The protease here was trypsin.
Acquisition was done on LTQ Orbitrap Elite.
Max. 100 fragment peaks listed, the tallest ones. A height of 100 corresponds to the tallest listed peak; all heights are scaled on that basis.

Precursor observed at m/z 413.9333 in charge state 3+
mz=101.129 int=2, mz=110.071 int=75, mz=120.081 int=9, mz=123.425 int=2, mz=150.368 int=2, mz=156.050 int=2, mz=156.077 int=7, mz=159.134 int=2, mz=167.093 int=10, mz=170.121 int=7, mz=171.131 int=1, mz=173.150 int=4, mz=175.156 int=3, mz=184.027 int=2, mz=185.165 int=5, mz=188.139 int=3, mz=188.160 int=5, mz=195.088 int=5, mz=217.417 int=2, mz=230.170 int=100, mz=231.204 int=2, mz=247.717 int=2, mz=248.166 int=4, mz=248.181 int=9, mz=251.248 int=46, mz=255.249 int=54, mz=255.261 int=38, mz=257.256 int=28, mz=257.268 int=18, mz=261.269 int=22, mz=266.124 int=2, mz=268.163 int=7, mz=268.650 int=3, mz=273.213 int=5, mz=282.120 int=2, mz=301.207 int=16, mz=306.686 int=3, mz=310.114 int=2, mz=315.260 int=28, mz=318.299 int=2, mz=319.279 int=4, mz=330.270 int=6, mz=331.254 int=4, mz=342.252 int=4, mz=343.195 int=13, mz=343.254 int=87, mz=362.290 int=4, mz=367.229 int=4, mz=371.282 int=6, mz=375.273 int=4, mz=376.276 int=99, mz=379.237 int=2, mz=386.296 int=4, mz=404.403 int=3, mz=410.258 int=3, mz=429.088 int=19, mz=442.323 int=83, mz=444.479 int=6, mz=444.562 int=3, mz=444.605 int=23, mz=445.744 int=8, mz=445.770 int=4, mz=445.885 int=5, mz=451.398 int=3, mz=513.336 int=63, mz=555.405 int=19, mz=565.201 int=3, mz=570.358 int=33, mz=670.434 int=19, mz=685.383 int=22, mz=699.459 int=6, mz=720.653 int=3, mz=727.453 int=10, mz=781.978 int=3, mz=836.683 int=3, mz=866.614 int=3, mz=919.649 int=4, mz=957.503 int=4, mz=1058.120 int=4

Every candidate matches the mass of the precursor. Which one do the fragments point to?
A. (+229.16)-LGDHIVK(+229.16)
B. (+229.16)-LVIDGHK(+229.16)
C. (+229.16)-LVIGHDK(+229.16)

B.

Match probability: 98%
Ions assigned: whole tag = 230.170, y1 = 376.276, b1 = 343.254, b2 = 442.323, immonium H = 110.071, y2 = 513.336, y3 = 570.358, a1 = 315.260, y4 = 685.383, b3 = 555.405, b4 = 670.434, y4^2 = 343.195, internal GH-CO = 167.093, b5 = 727.453, a5 = 699.459, internal GH = 195.088, internal DGH = 310.114